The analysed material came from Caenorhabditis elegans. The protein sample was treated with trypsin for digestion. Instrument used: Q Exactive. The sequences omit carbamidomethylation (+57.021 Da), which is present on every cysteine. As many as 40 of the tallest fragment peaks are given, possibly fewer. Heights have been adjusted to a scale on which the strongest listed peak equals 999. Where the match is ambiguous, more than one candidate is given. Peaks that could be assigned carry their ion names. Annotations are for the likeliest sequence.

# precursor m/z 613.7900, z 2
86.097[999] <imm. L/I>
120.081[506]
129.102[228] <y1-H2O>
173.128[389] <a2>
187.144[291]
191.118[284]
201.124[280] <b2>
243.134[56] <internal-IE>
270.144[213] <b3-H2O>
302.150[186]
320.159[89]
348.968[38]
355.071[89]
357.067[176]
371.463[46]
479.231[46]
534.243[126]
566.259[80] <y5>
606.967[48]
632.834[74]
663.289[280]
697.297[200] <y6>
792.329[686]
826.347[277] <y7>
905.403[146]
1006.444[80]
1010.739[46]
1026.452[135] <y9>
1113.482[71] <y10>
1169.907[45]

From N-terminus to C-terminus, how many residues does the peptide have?
11 residues in total.

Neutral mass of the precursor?
Taking the proton mass 1.00728 off the m/z and then multiplying by 2 gives 1225.565 Da.

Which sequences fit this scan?
ISSIEMTCASK (99%)

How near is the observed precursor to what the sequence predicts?
Calculated m/z 613.7914 implies an error of -2.3 ppm.

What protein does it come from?
transketolase (tkt-1, O17759), residues 20 to 30.

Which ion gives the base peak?
m/z 86.097 is assigned as imm. L/I, that is, the immonium ion of leucine or isoleucine.